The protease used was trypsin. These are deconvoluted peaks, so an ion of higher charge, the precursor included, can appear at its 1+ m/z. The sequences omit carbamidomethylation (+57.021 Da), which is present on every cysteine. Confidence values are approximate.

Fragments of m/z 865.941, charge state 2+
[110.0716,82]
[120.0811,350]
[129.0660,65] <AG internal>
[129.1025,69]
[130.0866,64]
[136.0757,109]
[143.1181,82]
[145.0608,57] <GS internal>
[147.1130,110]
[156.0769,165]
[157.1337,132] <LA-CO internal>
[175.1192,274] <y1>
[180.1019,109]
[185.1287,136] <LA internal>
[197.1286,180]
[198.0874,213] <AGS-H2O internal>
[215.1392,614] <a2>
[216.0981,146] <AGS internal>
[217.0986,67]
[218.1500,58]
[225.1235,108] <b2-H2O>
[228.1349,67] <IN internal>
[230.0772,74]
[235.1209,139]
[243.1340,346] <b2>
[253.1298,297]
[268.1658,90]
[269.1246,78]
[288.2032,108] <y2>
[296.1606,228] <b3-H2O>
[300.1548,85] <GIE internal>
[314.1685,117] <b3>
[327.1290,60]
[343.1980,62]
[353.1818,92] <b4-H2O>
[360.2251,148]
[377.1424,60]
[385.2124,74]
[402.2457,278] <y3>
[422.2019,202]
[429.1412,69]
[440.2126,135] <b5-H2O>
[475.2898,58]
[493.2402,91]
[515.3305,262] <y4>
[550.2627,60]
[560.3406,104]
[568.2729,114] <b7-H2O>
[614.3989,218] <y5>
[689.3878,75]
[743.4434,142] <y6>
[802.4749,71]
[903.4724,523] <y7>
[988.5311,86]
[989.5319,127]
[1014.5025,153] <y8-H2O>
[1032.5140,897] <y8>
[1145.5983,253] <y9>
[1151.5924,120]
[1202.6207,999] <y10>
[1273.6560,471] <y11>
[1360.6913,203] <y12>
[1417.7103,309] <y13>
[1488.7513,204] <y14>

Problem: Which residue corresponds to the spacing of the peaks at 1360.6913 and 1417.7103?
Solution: They sit 57.0190 apart, and that matches glycine (G) (residue mass 57.0215).

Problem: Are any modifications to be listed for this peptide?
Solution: No, there is none to report.

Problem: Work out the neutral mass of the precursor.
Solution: 1729.867 Da = 2 × (m/z − 1.00728).

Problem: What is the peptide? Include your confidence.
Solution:
- ELAGSAGIECEVINLR - 0.99

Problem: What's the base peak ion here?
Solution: m/z 1202.6207 = y10; the last 10 residues (GIECEVINLR), charge 1+.